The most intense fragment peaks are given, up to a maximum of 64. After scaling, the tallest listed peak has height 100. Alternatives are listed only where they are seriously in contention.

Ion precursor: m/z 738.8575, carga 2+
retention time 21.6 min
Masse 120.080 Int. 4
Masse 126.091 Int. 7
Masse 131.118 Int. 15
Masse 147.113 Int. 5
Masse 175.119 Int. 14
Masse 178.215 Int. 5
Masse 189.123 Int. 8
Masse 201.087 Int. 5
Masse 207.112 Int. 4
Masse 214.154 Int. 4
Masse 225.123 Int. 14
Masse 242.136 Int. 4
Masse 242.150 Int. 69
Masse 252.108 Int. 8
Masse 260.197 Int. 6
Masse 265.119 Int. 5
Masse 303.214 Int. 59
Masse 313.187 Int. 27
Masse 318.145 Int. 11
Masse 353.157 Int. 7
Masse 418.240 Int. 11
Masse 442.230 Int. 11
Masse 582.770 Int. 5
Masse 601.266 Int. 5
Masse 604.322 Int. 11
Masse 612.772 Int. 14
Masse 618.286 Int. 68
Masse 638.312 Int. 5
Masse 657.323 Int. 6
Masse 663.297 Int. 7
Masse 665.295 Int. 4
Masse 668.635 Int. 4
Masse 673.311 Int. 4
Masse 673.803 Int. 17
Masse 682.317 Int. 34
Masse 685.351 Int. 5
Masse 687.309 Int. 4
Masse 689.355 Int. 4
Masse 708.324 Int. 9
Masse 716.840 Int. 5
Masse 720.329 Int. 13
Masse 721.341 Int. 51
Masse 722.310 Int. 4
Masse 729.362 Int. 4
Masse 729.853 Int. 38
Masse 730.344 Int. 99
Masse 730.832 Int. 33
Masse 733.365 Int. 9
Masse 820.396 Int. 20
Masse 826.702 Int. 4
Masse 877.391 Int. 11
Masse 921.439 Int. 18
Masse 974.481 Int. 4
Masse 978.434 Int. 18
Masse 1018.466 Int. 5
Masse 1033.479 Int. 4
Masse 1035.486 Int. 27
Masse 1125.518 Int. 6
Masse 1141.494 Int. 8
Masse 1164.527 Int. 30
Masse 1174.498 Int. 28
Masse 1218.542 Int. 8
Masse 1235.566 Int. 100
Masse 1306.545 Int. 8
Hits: {"LQAENTSEWDKR": "very strong"}
Mods: none; Calculated monoisotopic mass: 1475.7005 Da; Precursor mass error: -0.0 ppm; Cleavages seen: 11 of 11; Observed mass: 1475.700 Da; Order not fixed by the main ion series: none
Peak annotations: 175.119: y1, 201.087: int(AE), 214.154: a2, 225.123: b2-NH3, 242.150: b2, 303.214: y2, 313.187: b3, 418.240: y3, 442.230: b4, 582.770: y9++, 604.322: y4, 618.286: y10++, 657.323: b6, 673.311: y11-H2O++, 673.803: y11-NH3++, 682.317: y11++, 729.853: parent-H2O++, 730.344: parent-NH3++, 733.365: y5, 820.396: y6, 921.439: y7, 1018.466: y8-NH3, 1035.486: y8, 1164.527: y9, 1174.498: b10, 1218.542: y10-NH3, 1235.566: y10

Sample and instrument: Experimental condition: run type: standard. MS/MS fragmentation: HCD. The peptides are synthetic standards.